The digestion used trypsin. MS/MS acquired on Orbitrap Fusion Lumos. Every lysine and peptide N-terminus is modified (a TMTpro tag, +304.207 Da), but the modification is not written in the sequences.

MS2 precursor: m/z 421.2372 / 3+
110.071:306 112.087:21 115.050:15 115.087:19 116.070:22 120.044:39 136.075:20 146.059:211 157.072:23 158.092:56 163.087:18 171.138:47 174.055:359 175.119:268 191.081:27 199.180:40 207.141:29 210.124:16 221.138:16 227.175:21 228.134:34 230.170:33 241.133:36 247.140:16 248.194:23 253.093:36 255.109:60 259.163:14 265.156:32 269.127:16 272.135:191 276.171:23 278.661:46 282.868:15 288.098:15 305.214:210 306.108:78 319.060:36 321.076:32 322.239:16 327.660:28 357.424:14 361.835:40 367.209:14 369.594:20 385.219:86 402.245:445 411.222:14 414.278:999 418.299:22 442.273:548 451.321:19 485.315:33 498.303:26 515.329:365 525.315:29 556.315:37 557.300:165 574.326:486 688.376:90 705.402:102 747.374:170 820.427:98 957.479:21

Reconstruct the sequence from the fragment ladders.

The precursor at m/z 421.2372 with charge 3+ has a neutral mass of 1260.690 Da.

y series, C-terminal end first, starting from the mass of water plus a proton (19.018):
y1 175.119: +156.101 = R
y3 402.245: +227.126 = a gap consistent with A + R, or L/I + N, or Q + V
y4 515.329: +113.084 = L/I
y5 705.402: +190.073 = W(+3.99)
y6 820.427: +115.025 = D
Subtract the last y ion from the whole peptide (MH+): 441.27 = H with the terminal +304.21

Reading from the N-terminal end, the b series starts at a proton (1.007):
b1 442.273: +441.266 = H with the terminal +304.21
b2 557.300: +115.027 = D
b3 747.374: +190.074 = W(+3.99)

So far the sequence reads HDW(kyn)L(227.126 Da)R, with masses in place of the unread parts. Any L could be I.

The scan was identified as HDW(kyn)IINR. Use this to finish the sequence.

- IN: calculated 227.127, observed 227.126
Whole peptide: calculated 1260.690 Da, measured 1260.690.

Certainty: probable
Peak assignments: 175.119 y1+ +R; 402.245 y3+ +IN; 515.329 y4+ +I; 705.402 y5+ +W(kyn); 820.427 y6+ +D; 442.273 b1+ +H; 557.300 b2+ +D; 747.374 b3+ +W(kyn); 158.092 y1-NH3+; 272.135 y2-NH3+; 385.219 y3-NH3+; 498.303 y4-NH3+; 688.376 y5-NH3+; 414.278 a1+; 199.180 II-CO internal; 227.175 II internal; 228.134 IN internal; 306.108 DW(kyn) internal; 110.071 imm. H; 112.087 imm. R-NH3; 305.214 cleaved tag